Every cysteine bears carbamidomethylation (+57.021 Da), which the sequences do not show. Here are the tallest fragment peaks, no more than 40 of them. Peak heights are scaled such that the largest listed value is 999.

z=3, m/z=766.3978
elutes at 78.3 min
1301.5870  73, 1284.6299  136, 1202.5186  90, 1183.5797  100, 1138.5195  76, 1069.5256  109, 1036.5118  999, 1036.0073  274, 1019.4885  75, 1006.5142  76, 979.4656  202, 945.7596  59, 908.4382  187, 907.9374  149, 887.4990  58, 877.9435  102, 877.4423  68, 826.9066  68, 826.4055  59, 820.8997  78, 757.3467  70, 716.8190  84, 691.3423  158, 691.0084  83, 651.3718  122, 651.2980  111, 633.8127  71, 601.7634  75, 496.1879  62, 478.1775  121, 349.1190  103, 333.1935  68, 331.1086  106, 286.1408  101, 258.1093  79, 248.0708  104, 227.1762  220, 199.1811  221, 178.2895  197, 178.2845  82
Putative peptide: LLLE(me)YLE(me)EKYEEHLYER (prob. 20%); else LLLE(me)YLEE(me)KYEEHLYER (prob. 20%); else something unlisted (prob. 60%)
The doubt is over which residue is modified.
Observed mass: 2296.172 Da
Assignments under the best match:
- a2+, 199.1811
- b2+, 227.1762
- y9++, 633.8127
- y15+++, 691.0084
- y15+++ isotope, 691.3423
- y12++, 826.4055
- y12++ isotope, 826.9066
- y13++, 907.9374
- y13++ isotope, 908.4382
- y14++, 979.4656
- y15++, 1036.0073
- y8+, 1138.5195

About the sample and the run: The sample derives from Escherichia coli. Whole-cell cross-linking of E. coli, RpoB pull-down, digestion, peptide size-exclusion chromatography fractionation; LC-MS/MS on Orbitrap Fusion Lumos. Sample conditions: fraction: peptide SEC fraction 8. Proteolysis was carried out with trypsin. Instrument = Orbitrap Fusion Lumos; fragmentation = HCD.